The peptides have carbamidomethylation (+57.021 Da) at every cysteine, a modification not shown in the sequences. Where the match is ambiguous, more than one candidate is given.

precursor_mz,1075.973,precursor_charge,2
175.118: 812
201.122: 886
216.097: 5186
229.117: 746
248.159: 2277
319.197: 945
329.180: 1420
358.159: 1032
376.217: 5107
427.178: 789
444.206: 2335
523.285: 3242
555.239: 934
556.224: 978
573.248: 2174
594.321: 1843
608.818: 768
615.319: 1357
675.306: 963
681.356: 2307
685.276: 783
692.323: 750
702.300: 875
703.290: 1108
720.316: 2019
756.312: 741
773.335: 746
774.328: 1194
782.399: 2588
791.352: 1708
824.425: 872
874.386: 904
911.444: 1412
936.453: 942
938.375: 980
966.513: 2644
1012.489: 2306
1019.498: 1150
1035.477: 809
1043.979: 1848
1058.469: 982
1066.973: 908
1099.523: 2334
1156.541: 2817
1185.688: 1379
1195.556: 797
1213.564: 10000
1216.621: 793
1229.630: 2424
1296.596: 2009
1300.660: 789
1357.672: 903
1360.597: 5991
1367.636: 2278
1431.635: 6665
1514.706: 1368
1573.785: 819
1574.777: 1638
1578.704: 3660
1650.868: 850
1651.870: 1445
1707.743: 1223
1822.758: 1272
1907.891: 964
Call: TNLDEFAM[Oxidation]GGSTETSAFGATK, probable, 90%
Modified residues: oxidation on M8 | Observed mass: 2149.931 Da
Peak assignments: 248.159 (y2) | 319.197 (y3) | 376.217 (y4) | 523.285 (y5) | 594.321 (y6) | 681.356 (y7) | 782.399 (y8) | 911.444 (y9) | 1012.489 (y10) | 1099.523 (y11) | 1156.541 (y12) | 1213.564 (y13) | 1360.597 (y14) | 1431.635 (y15) | 1578.704 (y16) | 1707.743 (y17) | 1822.758 (y18) | 216.097 (b2) | 329.180 (b3) | 444.206 (b4) | 573.248 (b5) | 720.316 (b6) | 791.352 (b7) | 1195.556 (y13-H2O) | 1296.596 (y14-CH4SO) | 1367.636 (y15-CH4SO) | 1514.706 (y16-CH4SO) | 427.178 (b4-NH3) | 555.239 (b5-H2O) | 556.224 (b5-NH3) | 702.300 (b6-H2O) | 703.290 (b6-NH3) | 773.335 (b7-H2O) | 774.328 (b7-NH3) | 874.386 (b8-CH4SO) | 692.323 (a6) | 1043.979 (precursor-CH4SO 2+) | 1066.973 (precursor-H2O 2+) | 201.122 (int. LD-CO) | 229.117 (int. LD) | 358.159 (int. LDE)

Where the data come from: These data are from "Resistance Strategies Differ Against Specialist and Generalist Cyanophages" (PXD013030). The proteins had been digested by trypsin. MS2 spectra: HCD, acquired on Q Exactive.